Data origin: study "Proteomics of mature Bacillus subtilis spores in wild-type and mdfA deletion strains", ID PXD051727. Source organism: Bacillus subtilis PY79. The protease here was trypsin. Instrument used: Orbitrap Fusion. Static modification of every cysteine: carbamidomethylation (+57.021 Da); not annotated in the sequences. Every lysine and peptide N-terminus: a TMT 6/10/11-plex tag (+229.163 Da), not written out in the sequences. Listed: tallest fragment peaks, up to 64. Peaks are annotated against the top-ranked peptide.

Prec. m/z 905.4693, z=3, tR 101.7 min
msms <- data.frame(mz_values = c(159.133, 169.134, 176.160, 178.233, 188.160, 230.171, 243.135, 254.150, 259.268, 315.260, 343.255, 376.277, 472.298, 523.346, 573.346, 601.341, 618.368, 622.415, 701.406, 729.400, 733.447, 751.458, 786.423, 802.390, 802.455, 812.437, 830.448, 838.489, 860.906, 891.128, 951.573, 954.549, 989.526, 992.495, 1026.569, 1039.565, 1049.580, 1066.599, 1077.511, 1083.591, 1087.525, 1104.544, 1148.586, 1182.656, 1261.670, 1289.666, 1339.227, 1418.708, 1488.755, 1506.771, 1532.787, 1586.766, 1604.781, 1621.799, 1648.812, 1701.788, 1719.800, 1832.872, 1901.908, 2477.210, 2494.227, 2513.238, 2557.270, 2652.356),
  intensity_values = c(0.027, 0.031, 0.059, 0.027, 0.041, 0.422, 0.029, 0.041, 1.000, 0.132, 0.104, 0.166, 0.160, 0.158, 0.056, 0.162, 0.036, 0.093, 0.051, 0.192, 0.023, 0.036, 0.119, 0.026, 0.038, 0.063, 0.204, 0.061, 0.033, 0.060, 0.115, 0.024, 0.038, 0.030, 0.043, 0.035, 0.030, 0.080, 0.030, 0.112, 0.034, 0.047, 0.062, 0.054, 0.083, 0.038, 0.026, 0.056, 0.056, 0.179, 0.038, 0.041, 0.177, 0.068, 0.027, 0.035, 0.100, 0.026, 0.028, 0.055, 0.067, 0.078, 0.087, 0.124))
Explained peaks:
376.277,y1 +K
523.346,y2 +F
622.415,y3 +V
751.458,y4 +E
838.489,y5 +S
951.573,y6 +L
1066.599,y7 +D
343.255,b1 +I
472.298,b2 +E
601.341,b3 +E
729.400,b4 +Q
830.448,b5 +T
1026.569,b7 +PV
1083.591,b8 +G
1182.656,b9 +V
1648.812,b13
733.447,y4-H2O
1049.580,y7-NH3
812.437,b5-H2O
315.260,a1
573.346,a3
701.406,a4
802.455,a5
254.150,internal PVG
230.171,intact tag
Leading candidate: IEEQTPVGVLEADDLSEVFK with a potassium ion in place of a proton (+37.956 Da) (unlocalised) 90%
Observed mass: 2713.386 Da